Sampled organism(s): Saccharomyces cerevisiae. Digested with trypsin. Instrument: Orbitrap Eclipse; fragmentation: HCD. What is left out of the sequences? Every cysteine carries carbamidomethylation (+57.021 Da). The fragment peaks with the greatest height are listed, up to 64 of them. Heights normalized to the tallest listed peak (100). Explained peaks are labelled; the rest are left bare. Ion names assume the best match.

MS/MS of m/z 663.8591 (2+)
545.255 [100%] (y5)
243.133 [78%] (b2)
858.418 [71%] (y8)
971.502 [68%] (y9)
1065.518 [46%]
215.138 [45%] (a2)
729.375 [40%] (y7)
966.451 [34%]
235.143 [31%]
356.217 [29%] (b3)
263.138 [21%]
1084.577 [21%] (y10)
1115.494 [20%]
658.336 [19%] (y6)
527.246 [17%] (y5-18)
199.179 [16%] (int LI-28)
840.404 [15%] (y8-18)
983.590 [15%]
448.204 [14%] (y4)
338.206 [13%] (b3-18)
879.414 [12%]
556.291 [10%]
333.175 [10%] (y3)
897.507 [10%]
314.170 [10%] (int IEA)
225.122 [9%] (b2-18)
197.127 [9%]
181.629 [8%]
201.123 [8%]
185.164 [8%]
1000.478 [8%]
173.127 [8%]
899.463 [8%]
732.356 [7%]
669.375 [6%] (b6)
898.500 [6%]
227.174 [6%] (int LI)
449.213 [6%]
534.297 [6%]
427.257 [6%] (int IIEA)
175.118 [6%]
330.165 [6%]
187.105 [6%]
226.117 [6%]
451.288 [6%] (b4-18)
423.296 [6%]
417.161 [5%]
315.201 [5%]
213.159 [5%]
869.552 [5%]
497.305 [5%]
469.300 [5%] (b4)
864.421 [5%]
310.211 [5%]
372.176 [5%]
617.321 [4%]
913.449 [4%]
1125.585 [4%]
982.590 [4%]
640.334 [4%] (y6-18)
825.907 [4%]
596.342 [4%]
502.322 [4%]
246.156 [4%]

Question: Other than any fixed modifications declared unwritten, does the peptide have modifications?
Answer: Yes. Modification(s): deamidation on N9.

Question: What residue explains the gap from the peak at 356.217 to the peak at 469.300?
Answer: The spacing of 113.083 matches leucine or isoleucine (L/I), whose residue mass is 113.084.

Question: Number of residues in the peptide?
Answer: 12 residues in total.

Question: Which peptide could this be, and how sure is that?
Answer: ELIIEALPN[Deamidated]GEK
Probability correct: 99%
Other contenders: none close

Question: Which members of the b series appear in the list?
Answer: b2, b3, b4 and b6.